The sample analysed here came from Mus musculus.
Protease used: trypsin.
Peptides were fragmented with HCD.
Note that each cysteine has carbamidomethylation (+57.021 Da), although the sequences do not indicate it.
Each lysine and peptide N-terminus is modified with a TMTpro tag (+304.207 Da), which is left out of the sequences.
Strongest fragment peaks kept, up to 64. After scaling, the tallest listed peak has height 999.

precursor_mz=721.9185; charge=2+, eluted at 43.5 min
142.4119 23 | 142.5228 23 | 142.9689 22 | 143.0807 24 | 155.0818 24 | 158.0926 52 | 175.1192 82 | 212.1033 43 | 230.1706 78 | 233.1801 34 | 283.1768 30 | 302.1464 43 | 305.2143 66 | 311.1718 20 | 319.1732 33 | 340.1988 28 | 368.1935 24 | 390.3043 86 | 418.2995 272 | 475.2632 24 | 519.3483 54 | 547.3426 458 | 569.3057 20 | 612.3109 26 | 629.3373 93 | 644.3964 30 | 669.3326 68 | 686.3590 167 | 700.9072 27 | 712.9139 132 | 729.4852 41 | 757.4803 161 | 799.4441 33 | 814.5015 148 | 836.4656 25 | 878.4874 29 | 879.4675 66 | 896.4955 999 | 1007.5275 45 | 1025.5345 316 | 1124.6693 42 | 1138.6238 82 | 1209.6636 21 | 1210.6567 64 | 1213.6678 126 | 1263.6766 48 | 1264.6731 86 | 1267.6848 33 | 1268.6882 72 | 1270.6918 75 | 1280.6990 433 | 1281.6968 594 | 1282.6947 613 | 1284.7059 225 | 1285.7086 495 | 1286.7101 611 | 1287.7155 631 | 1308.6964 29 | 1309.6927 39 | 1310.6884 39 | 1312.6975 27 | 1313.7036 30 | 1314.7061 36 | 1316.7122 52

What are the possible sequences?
{"LEPLGPGGVSGR": "firm"}

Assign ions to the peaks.
int. GP 155.0818
y1-17 158.0926
y1 175.1192
int. GPG 212.1033
y3-17 302.1464
tag ion 305.2143
int. PGGV 311.1718
y3 319.1732
a1 390.3043
b1 418.2995
y5 475.2632
a2 519.3483
b2 547.3426
y7-17 612.3109
y7 629.3373
b3 644.3964
y8-17 669.3326
y8 686.3590
precursor-18^2+ 712.9139
a4 729.4852
b4 757.4803
y9 799.4441
b5 814.5015
y10-18 878.4874
y10-17 879.4675
y10 896.4955
y11-18 1007.5275
y11 1025.5345
b9 1124.6693